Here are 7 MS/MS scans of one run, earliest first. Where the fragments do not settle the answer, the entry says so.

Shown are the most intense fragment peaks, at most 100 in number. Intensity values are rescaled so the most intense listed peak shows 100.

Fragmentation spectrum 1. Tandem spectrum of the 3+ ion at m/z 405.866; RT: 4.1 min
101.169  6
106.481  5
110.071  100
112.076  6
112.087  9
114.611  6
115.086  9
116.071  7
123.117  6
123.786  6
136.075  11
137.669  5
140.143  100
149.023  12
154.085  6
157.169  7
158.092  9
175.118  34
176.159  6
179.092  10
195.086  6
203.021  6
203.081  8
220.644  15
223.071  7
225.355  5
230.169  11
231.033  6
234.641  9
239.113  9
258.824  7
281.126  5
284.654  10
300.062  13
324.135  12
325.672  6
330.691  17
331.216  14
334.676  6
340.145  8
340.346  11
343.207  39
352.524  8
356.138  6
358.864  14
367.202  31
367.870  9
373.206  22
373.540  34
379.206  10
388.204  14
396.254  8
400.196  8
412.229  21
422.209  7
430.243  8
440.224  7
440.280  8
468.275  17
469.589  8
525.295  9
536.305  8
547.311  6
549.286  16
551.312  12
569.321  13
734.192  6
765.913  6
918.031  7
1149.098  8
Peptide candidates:
* (+229.16)-THTHS(+79.97)PAR: 0.80
Peaks accounted for:
* 110.071 = imm(H)
* 112.087 = imm(R-NH3)
* 158.092 = y1-NH3
* 175.118 = y1
* 230.169 = cleaved tag
* 234.641 = b2++
* 324.135 = y5++
* 325.672 = y6-H3PO4++
* 331.216 = b1
* 343.207 = y3
* 373.206 = precursor-H3PO4+++
* 388.204 = b5-H3PO4++
* 412.229 = y4-H3PO4
* 440.280 = a2
* 468.275 = b2
* 549.286 = y5-H3PO4
* 551.312 = b3-H2O
* 569.321 = b3

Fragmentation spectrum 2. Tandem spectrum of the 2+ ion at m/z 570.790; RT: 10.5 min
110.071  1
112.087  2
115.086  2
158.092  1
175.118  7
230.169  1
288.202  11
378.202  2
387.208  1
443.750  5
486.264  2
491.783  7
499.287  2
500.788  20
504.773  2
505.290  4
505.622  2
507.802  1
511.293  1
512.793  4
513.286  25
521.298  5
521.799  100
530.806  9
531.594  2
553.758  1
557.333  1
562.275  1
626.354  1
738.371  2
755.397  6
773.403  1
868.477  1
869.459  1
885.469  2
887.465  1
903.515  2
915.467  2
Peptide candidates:
* (+229.16)-GRNS(+79.97)ELR: 0.70
Peaks accounted for:
* 112.087 = imm(R-NH3)
* 158.092 = y1-NH3
* 175.118 = y1
* 230.169 = cleaved tag
* 288.202 = y2
* 378.202 = b5-H3PO4++
* 486.264 = y4-H3PO4
* 521.799 = precursor-H3PO4++
* 557.333 = b3
* 562.275 = precursor-NH3++
* 626.354 = b4-H3PO4
* 755.397 = b5-H3PO4
* 868.477 = b6-H3PO4

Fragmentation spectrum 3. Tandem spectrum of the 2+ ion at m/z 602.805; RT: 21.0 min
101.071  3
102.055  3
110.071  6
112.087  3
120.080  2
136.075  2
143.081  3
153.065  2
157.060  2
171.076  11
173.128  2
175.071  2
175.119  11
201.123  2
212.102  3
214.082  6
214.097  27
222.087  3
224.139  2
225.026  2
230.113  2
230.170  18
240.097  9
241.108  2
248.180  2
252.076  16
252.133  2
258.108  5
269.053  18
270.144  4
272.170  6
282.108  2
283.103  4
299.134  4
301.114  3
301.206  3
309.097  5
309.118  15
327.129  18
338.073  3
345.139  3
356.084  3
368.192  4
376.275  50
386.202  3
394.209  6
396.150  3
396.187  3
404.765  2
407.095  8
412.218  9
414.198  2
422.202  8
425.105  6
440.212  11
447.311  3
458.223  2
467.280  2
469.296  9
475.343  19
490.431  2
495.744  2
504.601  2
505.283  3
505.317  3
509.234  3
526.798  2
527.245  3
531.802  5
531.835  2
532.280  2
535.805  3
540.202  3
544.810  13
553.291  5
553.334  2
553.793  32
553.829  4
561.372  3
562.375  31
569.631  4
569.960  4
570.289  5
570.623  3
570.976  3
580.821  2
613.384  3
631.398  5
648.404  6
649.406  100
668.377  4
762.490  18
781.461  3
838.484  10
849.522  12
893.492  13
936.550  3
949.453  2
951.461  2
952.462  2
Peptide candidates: no confident match

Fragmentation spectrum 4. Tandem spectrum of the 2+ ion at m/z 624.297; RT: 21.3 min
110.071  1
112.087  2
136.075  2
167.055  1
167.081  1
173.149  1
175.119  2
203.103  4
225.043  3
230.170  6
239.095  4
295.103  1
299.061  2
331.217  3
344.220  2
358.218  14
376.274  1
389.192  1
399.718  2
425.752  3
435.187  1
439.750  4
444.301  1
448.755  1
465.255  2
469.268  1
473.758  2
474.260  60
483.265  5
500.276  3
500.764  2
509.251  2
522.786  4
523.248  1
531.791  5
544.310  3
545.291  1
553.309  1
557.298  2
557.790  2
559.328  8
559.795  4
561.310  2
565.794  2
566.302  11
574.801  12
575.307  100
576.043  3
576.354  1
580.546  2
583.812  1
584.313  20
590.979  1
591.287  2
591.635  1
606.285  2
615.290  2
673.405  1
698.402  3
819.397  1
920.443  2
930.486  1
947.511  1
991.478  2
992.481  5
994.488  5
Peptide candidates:
* (+229.16)-TIDRYS(+79.97)PS: 0.35
Peaks accounted for:
* 112.087 = imm(R-NH3)
* 136.075 = imm(Y)
* 203.103 = y2
* 230.170 = cleaved tag
* 331.217 = b1
* 358.218 = b4++
* 435.187 = y4-H3PO4
* 439.750 = b5++
* 444.301 = b2
* 474.260 = b6-H3PO4++
* 522.786 = b7-H3PO4++
* 523.248 = b6++
* 559.328 = b3
* 575.307 = precursor-H3PO4++
* 591.287 = y5-H3PO4
* 615.290 = precursor-H2O++
* 698.402 = b4-NH3
* 819.397 = y7-H3PO4
* 947.511 = b6-H3PO4

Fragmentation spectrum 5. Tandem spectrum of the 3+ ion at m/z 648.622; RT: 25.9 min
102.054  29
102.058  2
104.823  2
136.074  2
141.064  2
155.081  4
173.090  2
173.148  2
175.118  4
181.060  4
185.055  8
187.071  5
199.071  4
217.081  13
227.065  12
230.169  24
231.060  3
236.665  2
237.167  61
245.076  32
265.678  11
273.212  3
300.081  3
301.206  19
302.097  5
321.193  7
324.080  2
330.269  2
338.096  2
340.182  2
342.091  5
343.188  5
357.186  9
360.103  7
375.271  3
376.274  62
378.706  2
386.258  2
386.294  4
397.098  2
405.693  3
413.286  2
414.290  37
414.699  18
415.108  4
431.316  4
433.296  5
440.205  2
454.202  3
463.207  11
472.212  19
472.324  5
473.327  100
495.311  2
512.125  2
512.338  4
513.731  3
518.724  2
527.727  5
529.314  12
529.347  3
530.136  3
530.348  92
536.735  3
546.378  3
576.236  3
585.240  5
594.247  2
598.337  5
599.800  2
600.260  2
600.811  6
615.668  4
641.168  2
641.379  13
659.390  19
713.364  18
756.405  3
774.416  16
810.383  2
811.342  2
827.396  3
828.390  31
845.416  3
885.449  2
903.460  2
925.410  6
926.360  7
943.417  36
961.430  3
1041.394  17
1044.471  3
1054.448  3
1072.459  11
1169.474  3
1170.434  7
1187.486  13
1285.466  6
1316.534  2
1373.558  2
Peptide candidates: no peptide assigned

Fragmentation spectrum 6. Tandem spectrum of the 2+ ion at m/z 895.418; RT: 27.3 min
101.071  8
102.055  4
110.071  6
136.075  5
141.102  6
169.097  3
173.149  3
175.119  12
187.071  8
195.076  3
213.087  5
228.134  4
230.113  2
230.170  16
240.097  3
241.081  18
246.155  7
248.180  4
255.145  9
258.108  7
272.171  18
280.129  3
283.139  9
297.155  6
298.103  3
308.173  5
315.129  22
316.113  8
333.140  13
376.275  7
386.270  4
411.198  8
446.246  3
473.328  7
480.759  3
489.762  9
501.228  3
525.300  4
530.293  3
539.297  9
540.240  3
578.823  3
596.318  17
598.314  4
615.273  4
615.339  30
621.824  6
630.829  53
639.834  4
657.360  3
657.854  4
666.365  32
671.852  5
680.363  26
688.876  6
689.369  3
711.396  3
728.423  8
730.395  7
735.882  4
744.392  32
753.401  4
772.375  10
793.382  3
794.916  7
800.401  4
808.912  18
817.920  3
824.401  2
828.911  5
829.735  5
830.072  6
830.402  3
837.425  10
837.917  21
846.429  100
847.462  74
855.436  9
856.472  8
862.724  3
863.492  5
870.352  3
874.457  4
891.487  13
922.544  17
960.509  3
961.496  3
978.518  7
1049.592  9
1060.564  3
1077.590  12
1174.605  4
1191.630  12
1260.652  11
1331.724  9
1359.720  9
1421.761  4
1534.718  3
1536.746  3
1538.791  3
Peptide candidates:
* (+229.16)-RNDLYSVNS(+79.97)VQEG: 0.99
Peaks accounted for:
* 101.071 = imm(Q)
* 102.055 = imm(E)
* 136.075 = imm(Y)
* 187.071 = y2-H2O
* 228.134 = int VQ
* 230.113 = int QE-CO
* 230.170 = cleaved tag
* 240.097 = int QE-H2O
* 258.108 = int QE
* 315.129 = y3-H2O
* 316.113 = y3-NH3
* 333.140 = y3
* 386.270 = b1
* 480.759 = b6-H2O++
* 489.762 = b6++
* 501.228 = y5-H3PO4
* 530.293 = b7-H2O++
* 539.297 = b7++
* 596.318 = b8++
* 598.314 = b3-NH3
* 615.273 = y6-H3PO4
* 615.339 = b3
* 630.829 = b9-H3PO4++
* 680.363 = b10-H3PO4++
* 711.396 = b4-NH3
* 728.423 = b4
* 744.392 = b11-H3PO4++
* 793.382 = b11++
* 808.912 = b12-H3PO4++
* 846.429 = precursor-H3PO4++
* 863.492 = a5
* 874.457 = b5-NH3
* 891.487 = b5
* 960.509 = b6-H2O
* 961.496 = b6-NH3
* 978.518 = b6
* 1049.592 = a7
* 1060.564 = b7-NH3
* 1077.590 = b7
* 1174.605 = b8-NH3
* 1191.630 = b8
* 1260.652 = b9-H3PO4
* 1359.720 = b10-H3PO4

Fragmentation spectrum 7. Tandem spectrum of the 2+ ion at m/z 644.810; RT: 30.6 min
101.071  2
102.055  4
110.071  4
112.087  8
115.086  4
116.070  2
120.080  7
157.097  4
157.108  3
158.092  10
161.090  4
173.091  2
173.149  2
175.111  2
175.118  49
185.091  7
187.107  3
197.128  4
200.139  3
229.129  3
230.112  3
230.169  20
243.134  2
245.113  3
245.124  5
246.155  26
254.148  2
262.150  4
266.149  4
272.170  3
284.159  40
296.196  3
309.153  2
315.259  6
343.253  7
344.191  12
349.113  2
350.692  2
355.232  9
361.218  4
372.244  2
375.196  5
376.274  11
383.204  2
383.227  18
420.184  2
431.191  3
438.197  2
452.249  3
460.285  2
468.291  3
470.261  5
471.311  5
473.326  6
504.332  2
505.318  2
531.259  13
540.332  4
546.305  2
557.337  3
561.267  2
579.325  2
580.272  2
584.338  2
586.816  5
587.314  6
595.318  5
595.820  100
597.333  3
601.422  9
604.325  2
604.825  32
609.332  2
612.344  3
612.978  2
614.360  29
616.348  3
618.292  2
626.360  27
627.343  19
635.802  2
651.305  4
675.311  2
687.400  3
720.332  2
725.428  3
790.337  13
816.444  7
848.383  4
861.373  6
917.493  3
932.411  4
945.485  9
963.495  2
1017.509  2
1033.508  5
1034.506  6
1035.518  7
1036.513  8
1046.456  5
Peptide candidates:
* (+229.16)-IQS(+79.97)FEEAR: 0.95
Peaks accounted for:
* 101.071 = imm(Q)
* 102.055 = imm(E)
* 112.087 = imm(R-NH3)
* 120.080 = imm(F)
* 157.108 = y1-H2O
* 158.092 = y1-NH3
* 175.118 = y1
* 229.129 = y2-NH3
* 230.169 = cleaved tag
* 246.155 = y2
* 315.259 = a1
* 343.253 = b1
* 375.196 = y3
* 471.311 = b2
* 540.332 = b3-H3PO4
* 595.820 = precursor-H3PO4++
* 635.802 = precursor-H2O++
* 651.305 = y5
* 687.400 = b4-H3PO4
* 720.332 = y6-H3PO4
* 816.444 = b5-H3PO4
* 848.383 = y7-H3PO4
* 945.485 = b6-H3PO4

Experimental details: The material is from Danio rerio. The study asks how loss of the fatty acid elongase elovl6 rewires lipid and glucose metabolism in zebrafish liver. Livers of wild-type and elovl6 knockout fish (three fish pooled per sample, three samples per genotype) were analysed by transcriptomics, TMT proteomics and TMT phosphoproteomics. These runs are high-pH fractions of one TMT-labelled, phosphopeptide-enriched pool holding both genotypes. Liver lysis in 8 M urea, trypsin digestion, TMT labelling and pooling, high-pH reverse-phase fractionation into 6 fractions, IMAC phosphopeptide enrichment; nanoLC (EASY-nLC 1000) Q Exactive Plus DDA, HCD. The sample: material: liver; extract: IMAC phosphopeptide enrichment; tmt mix: wild type and elovl6 knockout livers. Proteins were digested with trypsin. Fragmentation: HCD; instrument: Q Exactive Plus.